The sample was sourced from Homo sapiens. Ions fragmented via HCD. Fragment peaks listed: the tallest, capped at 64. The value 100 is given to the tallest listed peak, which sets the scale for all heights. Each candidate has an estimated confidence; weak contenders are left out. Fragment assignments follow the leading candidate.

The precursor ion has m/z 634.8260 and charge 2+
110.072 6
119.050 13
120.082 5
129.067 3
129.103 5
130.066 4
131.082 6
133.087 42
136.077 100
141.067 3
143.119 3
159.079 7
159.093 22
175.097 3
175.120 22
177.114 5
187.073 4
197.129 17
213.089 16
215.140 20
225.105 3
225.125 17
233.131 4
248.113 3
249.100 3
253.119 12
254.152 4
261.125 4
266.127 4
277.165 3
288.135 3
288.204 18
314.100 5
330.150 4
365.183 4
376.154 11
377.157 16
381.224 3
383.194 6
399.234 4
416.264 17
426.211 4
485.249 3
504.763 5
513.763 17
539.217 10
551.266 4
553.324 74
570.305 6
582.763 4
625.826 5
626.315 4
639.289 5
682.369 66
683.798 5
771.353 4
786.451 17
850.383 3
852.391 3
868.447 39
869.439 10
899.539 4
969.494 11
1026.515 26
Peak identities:
175.120 y(1) +R
288.204 y(2) +L
416.264 y(3) +Q
553.324 y(4) +H
682.369 y(5) +E
868.447 y(6) +W
969.494 y(7) +T
485.249 y(7)²⁺
1026.515 y(8) +G
513.763 y(8)²⁺
570.305 y(9)²⁺ +L
399.234 y(3)-NH3
426.211 y(6)-NH3²⁺
225.125 b(2)-H2O
383.194 b(4)-H2O
215.140 a(2)
625.826 precursor-H2O²⁺
626.315 precursor-NH3²⁺
131.082 internal GT-CO
141.067 internal GT-H2O
159.079 internal GT
266.127 internal HQ
288.135 internal TW
110.072 imm(H)
159.093 imm(W)
Assignment: ELGTWEHQLR [high]
Molecular formula: C56H85N17O17 | Intensity explained: 52% | Bond coverage: 9 of 9 | Precursor neutral mass: 1267.637 Da | Order taken from the database: none